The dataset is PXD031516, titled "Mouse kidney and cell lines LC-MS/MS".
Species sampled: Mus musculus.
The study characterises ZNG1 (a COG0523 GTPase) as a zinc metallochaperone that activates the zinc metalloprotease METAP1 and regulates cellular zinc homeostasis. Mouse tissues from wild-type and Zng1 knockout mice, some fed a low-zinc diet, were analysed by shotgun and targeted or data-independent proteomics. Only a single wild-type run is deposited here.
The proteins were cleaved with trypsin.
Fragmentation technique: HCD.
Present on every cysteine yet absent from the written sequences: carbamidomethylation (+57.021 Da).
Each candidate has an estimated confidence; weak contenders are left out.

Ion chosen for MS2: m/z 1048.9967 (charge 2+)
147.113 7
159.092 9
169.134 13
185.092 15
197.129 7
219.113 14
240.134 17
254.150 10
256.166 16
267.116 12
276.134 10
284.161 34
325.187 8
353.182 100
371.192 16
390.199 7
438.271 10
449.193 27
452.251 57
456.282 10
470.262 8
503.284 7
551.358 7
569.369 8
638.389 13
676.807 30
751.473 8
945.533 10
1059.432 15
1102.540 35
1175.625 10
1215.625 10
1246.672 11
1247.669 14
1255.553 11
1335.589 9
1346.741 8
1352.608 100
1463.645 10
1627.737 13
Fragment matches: {"y3": 449.193, "y9": 1059.432, "y11": 1255.553, "y12": 1352.608, "y12++": 676.807, "y14": 1627.737, "b2": 185.092, "b3": 284.161, "b4": 371.192, "b5": 470.262, "y12-NH3": 1335.589, "y13-NH3": 1463.645, "b4-H2O": 353.182, "b5-H2O": 452.251, "a3": 256.166, "int(PV-CO)": 169.134, "int(PV)": 197.129, "int(PVG)": 254.150, "int(FQ)": 276.134}
Best hit: (+42.01)-AAVSVFQPPVGGFSFDNCR (prob. 90%)
Modifications: acetylation on the N-terminus; Chemical formula: C94H137N25O28S; Monoisotopic mass: 2095.9786 Da; Bonds covered: 8 of 18; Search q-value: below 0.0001; Stretches of unproven order: A1-A2, F6-Q7, P9-V10, G11-D16, N17-R19